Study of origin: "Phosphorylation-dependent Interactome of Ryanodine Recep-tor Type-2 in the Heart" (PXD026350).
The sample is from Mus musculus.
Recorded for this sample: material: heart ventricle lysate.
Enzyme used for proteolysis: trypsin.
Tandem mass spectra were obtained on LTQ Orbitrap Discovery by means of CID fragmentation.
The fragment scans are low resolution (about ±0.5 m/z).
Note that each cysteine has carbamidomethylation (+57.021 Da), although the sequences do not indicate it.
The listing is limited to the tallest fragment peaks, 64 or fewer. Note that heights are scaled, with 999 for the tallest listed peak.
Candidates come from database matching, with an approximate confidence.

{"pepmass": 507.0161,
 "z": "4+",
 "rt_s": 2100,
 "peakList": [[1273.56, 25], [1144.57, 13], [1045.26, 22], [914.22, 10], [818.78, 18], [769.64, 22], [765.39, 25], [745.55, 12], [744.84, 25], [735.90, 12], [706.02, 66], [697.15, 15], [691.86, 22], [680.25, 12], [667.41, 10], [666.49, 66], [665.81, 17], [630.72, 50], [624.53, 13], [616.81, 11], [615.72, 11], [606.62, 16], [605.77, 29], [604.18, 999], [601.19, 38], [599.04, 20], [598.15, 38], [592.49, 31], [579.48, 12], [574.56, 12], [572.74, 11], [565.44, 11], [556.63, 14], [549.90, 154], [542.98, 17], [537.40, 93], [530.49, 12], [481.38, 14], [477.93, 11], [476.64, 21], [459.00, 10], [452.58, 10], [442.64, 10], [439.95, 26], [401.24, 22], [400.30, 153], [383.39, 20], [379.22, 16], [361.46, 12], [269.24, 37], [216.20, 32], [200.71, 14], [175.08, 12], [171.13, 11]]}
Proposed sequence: SKYTGRGYFSLVEHPQR - confident, 99%
Modifications: none
Elemental formula: C91H137N27O26
Monoisotopic mass: 2024.0228 Da
Share of listed intensity explained: 65%
Bonds covered: 7 of 16
Protein match: Ryanodine receptor 2 (Ryr2, E9Q401)
Location: 3564-3580
Taxon: Mus musculus
Measured neutral mass: 2024.035 Da
Stretches of unproven order: S1-K2, T4-S10, P15-R17
Ions assigned:
m/z 216.20: b2
m/z 400.30: y3
m/z 401.24: y3 M+1
m/z 439.95: y7++
m/z 537.40: y4
m/z 549.90: y14+++
m/z 604.18: y15+++
m/z 666.49: y5
m/z 667.41: y5 M+1
m/z 765.39: y6